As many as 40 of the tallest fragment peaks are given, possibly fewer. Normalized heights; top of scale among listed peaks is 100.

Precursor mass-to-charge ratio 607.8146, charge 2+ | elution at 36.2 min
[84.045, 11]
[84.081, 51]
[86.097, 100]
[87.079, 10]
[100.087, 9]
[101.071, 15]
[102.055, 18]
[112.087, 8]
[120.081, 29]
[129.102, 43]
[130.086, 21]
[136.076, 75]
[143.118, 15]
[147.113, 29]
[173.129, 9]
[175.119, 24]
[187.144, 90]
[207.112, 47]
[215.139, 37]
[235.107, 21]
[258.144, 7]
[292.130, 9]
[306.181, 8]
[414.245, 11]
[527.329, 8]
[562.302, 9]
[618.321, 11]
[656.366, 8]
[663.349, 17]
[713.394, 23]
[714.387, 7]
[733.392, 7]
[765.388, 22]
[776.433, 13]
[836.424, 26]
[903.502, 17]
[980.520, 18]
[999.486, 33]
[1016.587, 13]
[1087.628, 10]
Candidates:
1) AYGFLTGQVMK (prob. 99%)
Modifications: none | Elemental formula: C56H87N13O15S | Error: -1.5 ppm | Share of listed intensity explained: 68% | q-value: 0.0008 | Source protein: Aspartyl/glutamyl-tRNA(Asn/Gln) amidotransferase subunit B (gatB, E6MEU3) | Protein positions: 445-455 | Neutral mass: 1213.615 Da
Assigned peaks: {"147.113": "y1", "562.302": "y5", "663.349": "y6", "776.433": "y7", "980.520": "y9", "235.107": "b2", "292.130": "b3", "129.102": "y1-H2O", "130.086": "y1-NH3", "207.112": "a2", "187.144": "int(LT-CO)", "215.139": "int(LT)", "84.045": "immonium Q-NH3", "84.081": "immonium K-NH3", "86.097": "immonium L/I", "101.071": "immonium Q", "120.081": "immonium F", "136.076": "immonium Y"}

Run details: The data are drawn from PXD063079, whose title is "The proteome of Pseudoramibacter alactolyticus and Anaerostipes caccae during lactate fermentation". Species in the dataset: Anaerostipes caccae and Pseudoramibacter alactolyticus. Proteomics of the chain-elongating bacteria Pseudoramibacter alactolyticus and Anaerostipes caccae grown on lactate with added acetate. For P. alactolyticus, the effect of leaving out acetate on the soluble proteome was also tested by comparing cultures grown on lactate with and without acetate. Sample details: material: cells; time: mid-exponential phase. Cleaved with trypsin. Instrument = Q Exactive; fragmentation = HCD.